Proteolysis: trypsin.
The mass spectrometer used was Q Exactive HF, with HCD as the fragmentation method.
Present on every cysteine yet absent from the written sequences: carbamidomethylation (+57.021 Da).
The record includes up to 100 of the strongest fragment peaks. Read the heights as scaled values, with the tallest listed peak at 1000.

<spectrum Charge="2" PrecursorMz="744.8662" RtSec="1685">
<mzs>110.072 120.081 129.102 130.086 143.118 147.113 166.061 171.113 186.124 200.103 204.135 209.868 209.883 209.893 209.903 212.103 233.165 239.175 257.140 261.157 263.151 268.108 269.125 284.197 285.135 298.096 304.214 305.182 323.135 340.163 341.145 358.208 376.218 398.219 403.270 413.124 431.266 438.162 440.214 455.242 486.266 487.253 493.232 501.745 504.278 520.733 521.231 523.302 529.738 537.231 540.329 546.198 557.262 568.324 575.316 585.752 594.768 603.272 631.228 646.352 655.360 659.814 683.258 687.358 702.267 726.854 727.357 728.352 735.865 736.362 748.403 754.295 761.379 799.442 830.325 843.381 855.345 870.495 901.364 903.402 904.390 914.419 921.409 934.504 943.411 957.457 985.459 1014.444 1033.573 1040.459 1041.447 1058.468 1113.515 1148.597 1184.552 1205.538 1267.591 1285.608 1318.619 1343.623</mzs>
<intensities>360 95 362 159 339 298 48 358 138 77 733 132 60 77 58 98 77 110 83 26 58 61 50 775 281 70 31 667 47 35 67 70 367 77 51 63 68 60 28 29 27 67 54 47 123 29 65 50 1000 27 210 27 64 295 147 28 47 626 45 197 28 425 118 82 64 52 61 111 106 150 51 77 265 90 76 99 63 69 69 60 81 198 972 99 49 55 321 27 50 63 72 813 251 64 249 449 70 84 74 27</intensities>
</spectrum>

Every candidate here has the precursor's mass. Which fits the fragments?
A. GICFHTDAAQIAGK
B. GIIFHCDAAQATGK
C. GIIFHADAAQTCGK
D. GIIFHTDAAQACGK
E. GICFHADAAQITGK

Answer: B

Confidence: almost certain
Fragment assignments:
* 110.072 = immonium H
* 120.081 = immonium F
* 129.102 = y1-H2O
* 130.086 = y1-NH3
* 143.118 = a2
* 147.113 = y1
* 171.113 = b2
* 186.124 = y2-H2O
* 200.103 = internal AQ
* 204.135 = y2
* 257.140 = internal FH-CO
* 284.197 = b3
* 285.135 = internal FH
* 298.096 = internal HC
* 305.182 = y3
* 358.208 = y4-H2O
* 376.218 = y4
* 398.219 = internal IFH
* 403.270 = a4
* 413.124 = internal HCD
* 431.266 = b4
* 486.266 = y5-H2O
* 487.253 = y5-NH3
* 493.232 = b9^2+
* 504.278 = y5
* 520.733 = y10-H2O^2+
* 529.738 = y10^2+
* 540.329 = a5
* 557.262 = b10^2+
* 568.324 = b5
* 575.316 = y6
* 603.272 = y11^2+
* 646.352 = y7
* 659.814 = y12^2+
* 728.352 = b6
* 735.865 = prec-H2O^2+
* 736.362 = prec-H2O^2+ isotope
* 761.379 = y8
* 843.381 = b7
* 903.402 = y9-H2O
* 904.390 = y9-NH3
* 914.419 = b8
* 921.409 = y9
* 957.457 = a9
* 985.459 = b9
* 1040.459 = y10-H2O
* 1041.447 = y10-NH3
* 1058.468 = y10
* 1113.515 = b10
* 1184.552 = b11
* 1205.538 = y11
* 1267.591 = b12-H2O
* 1285.608 = b12
* 1318.619 = y12
Apparently also in the isolation window: NPGADVSVQQM[Oxidation]VVK/2 at m/z 744.38, with b2 212.103, b3 269.125, b4 340.163, y6 748.403, y8 934.504, y9 1033.573, y10 1148.597